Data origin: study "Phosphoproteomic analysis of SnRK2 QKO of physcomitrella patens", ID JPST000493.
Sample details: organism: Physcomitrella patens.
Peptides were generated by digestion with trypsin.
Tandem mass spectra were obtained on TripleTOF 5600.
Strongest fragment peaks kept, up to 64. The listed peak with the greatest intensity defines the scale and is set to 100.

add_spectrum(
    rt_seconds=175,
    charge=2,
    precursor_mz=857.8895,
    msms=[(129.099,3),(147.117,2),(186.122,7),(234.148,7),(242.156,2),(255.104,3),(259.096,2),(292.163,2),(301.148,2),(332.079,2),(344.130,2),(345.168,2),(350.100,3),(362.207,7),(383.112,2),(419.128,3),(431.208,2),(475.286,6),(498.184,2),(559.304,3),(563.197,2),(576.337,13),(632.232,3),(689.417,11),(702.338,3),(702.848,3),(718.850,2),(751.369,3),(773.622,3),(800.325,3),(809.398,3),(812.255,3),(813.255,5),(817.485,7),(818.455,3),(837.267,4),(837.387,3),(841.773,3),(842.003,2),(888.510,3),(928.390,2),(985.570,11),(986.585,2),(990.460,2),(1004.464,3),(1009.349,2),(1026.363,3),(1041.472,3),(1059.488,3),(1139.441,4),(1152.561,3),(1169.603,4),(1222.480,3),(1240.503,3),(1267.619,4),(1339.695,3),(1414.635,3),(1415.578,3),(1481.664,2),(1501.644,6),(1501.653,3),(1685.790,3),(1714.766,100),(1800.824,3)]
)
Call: NVSM(+15.99)DS(+79.97)PAQITLQSK (prob. 99%)
Mass error: -0.0 ppm
Share of listed intensity explained: 69%
Order not shown by the fragments: N1-V2, M4-D5, S14-K15
Matched peaks: 186.122 = a2, 234.148 = y2, 301.148 = b3, 350.100 = int SM(+15.99)D, 362.207 = y3, 475.286 = y4, 559.304 = y5-NH3, 576.337 = y5, 632.232 = b6-H3PO4, 689.417 = y6, 702.338 = y13-H3PO4++, 800.325 = b8-H3PO4, 817.485 = y7, 888.510 = y8, 928.390 = b9-H3PO4, 985.570 = y9, 1009.349 = b9-NH3, 1026.363 = b9, 1041.472 = b10-H3PO4, 1139.441 = b10, 1152.561 = y10, 1169.603 = y11-H3PO4, 1222.480 = b11-H2O, 1240.503 = b11, 1414.635 = y12, 1481.664 = b13, 1501.653 = y13, 1714.766 = parent